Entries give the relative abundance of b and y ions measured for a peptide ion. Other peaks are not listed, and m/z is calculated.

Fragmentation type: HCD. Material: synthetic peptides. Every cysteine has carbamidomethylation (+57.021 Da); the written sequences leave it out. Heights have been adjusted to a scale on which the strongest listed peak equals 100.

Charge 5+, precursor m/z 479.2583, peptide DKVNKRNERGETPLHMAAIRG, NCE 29
244.129[7] <b2>
309.673[12] <y6 2+>
345.224[6] <y3>
378.203[17] <y7 2+>
416.262[43] <y4>
476.583[15] <b12 3+>
487.299[100] <y5>
508.934[21] <b13 3+>
513.268[19] <y14 3+>
546.629[29] <b14 3+>
551.283[17] <y15 3+>
592.315[24] <b15 3+>
618.339[71] <y6>
683.353[10] <b18 3+>
714.371[17] <b12 2+>

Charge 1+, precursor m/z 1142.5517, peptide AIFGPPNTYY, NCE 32
185.128[2] <b2>
332.197[1] <b3>
345.145[1] <y2>
389.218[6] <b4>
446.192[1] <y3>
486.271[3] <b5>
560.235[1] <y4>
583.324[1] <b6>
657.288[11] <y5>
697.367[2] <b7>
754.341[100] <y6>
798.414[3] <b8>
811.362[8] <y7>
958.430[2] <y8>
961.478[1] <b9>

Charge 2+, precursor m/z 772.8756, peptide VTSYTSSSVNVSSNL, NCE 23
201.123[22] <b2>
246.145[66] <y2>
288.155[8] <b3>
333.177[36] <y3>
420.209[75] <y4>
451.219[8] <b4>
519.277[18] <y5>
552.266[17] <b5>
633.320[51] <y6>
639.298[8] <b6>
726.330[8] <b7>
732.389[13] <y7>
813.362[8] <b8>
906.453[13] <y9>
912.431[21] <b9>
993.485[14] <y10>
1026.474[34] <b10>
1094.532[9] <y11>
1125.542[100] <b11>
1212.574[17] <b12>

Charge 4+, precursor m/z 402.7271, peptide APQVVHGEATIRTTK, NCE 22
147.113[2] <y1>
169.097[6] <b2>
297.156[1] <b3>
316.679[1] <b6 2+>
371.872[7] <y10 3+>
395.743[6] <y7 2+>
404.895[6] <y11 3+>
437.917[9] <y12 3+>
480.604[29] <y13 3+>
488.775[12] <y9 2+>
512.955[100] <y14 3+>
557.304[6] <y10 2+>
606.838[7] <y11 2+>
656.373[6] <y12 2+>
720.402[1] <y13 2+>

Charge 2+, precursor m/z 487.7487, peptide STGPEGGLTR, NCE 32
175.119[7] <y1>
189.087[20] <b2>
246.108[1] <b3>
276.167[7] <y2>
316.672[1] <y6 2+>
343.161[4] <b4>
365.198[100] <y7 2+>
389.251[5] <y3>
393.709[41] <y8 2+>
444.233[5] <y9 2+>
446.272[19] <y4>
472.204[1] <b5>
503.294[90] <y5>
529.225[1] <b6>
632.336[55] <y6>
729.389[38] <y7>
786.410[90] <y8>
887.458[1] <y9>

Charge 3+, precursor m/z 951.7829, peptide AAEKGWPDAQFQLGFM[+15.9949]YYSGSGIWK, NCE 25
147.113[13] <y1>
333.192[38] <y2>
446.276[8] <y3>
457.241[6] <b5>
463.722[7] <b9 2+>
503.298[13] <y4>
527.751[21] <b10 2+>
590.330[9] <y5>
601.285[19] <b11 2+>
604.276[19] <y10 2+>
643.320[84] <b6>
647.351[27] <y6>
665.315[35] <b12 2+>
677.810[11] <y11 2+>
721.857[28] <b13 2+>
734.383[59] <y7>
750.367[11] <b14 2+>
762.863[23] <y13 2+>
826.893[13] <y14 2+>
897.446[66] <y8>
900.427[15] <y15 2+>
926.437[19] <b9>
1054.495[45] <b10>
1060.483[52] <b18 2+>
1060.510[52] <y9>
1106.014[38] <y19 2+>
1201.564[20] <b11>
1207.545[43] <y10>
1329.622[19] <b12>
1354.614[16] <y11>
1411.635[100] <y12>
1442.706[17] <b13>
1524.719[25] <y13>

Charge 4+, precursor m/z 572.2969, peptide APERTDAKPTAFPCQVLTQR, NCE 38
169.097[3] <b2>
175.119[22] <y1>
202.616[1] <y3 2+>
259.158[2] <y4 2+>
298.140[1] <b3>
303.178[9] <y2>
404.225[47] <y3>
429.223[2] <b12 3+>
435.227[3] <b8 2+>
452.737[1] <y7 2+>
454.241[3] <b4>
461.574[1] <b13 3+>
483.754[3] <b9 2+>
501.263[5] <y8 2+>
517.309[100] <y4>
534.278[4] <b10 2+>
555.289[2] <b5>
569.796[15] <b11 2+>
616.378[48] <y5>
643.330[47] <b12 2+>
670.315[18] <b6>
691.857[2] <b13 2+>
741.353[11] <b7>
744.436[21] <y6>
771.872[5] <b14 2+>
835.901[3] <b15 2+>
869.448[15] <b8>
904.467[5] <y7>
966.500[1] <b9>
1001.520[2] <y8>
1059.542[1] <y18 2+>
1067.548[1] <b10>
1138.585[2] <b11>
1285.654[3] <b12>

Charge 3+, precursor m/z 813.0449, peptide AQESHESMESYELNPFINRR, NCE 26
175.119[9] <y1>
200.103[53] <b2>
329.146[13] <b3>
401.738[8] <y6 2+>
416.178[7] <b4>
515.301[17] <y8 2+>
553.237[18] <b5>
682.279[20] <b6>
704.870[18] <y11 2+>
769.392[9] <y12 2+>
834.912[18] <y13 2+>
878.428[85] <y14 2+>
942.949[87] <y15 2+>
1011.479[63] <y16 2+>
1029.394[8] <b9>
1054.995[65] <y17 2+>
1119.516[100] <y18 2+>
1132.008[2] <b19 2+>
1408.532[3] <b12>

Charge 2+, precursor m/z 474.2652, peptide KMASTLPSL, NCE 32
132.102[33] <y1>
219.134[26] <y2>
316.187[100] <y3>
331.180[7] <b3>
418.212[4] <b4>
429.271[2] <y4>
519.260[16] <b5>
632.344[94] <b6>
729.396[1] <b7>
816.428[12] <b8>

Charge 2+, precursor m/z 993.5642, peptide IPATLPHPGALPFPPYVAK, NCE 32
147.113[10] <y1>
211.144[10] <b2>
218.150[18] <y2>
282.181[5] <b3>
317.218[13] <y3>
383.229[41] <b4>
480.282[5] <y4>
496.313[16] <b5>
534.814[13] <b11 2+>
577.334[17] <y5>
583.340[8] <b12 2+>
593.366[2] <b6>
628.856[4] <y12 2+>
656.874[11] <b13 2+>
674.387[100] <y6>
697.385[8] <y13 2+>
705.401[5] <b14 2+>
730.425[22] <b7>
745.911[16] <y14 2+>
802.453[3] <y15 2+>
821.456[8] <y7>
835.459[4] <b16 2+>
852.977[3] <y16 2+>
884.499[2] <b9>
884.993[2] <b17 2+>
888.496[2] <y17 2+>
918.508[33] <y8>
920.511[1] <b18 2+>
937.022[17] <y18 2+>
955.536[14] <b10>
1031.592[9] <y9>
1068.620[25] <b11>
1102.630[4] <y10>
1159.651[6] <y11>
1165.673[2] <b12>
1256.704[66] <y12>
1312.741[44] <b13>
1393.763[6] <y13>
1409.794[2] <b14>
1490.815[44] <y14>
1603.900[2] <y15>
1669.910[3] <b16>
1704.947[1] <y16>
1768.979[2] <b17>
1775.984[2] <y17>